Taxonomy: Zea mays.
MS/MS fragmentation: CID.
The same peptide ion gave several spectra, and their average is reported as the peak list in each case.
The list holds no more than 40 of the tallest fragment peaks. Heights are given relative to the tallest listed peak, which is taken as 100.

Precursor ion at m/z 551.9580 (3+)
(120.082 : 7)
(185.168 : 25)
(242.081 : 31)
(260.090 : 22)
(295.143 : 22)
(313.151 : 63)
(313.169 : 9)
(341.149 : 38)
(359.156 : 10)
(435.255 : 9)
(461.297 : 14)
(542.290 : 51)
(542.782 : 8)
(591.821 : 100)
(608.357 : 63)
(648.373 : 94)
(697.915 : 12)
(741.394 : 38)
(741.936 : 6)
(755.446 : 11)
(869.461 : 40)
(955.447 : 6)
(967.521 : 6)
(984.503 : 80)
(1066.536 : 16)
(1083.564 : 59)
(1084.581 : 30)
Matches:
1. GDSVIVVDNFFTGRK 99%
Modified residues: none | Monoisotopic mass: 1652.8522 Da | Bonds covered: 10 of 14 | Order taken from the database: G1-D2, T12-K15
Matched peaks: {"y10++": 591.821, "y11++": 648.373, "y8+": 984.503, "y5+": 608.357, "y9+": 1083.564, "y9++": 542.290, "y7+": 869.461, "b4-H2O+": 341.149, "y13++": 741.394, "b3-H2O+": 242.081, "y9+ isotope": 1084.581, "internal FF": 295.143, "b3+": 260.090, "y9-NH3+": 1066.536, "y4+": 461.297, "y12++": 697.915, "y6+": 755.446, "b4+": 359.156, "y7++": 435.255, "y9++ isotope": 542.782, "F immonium": 120.082}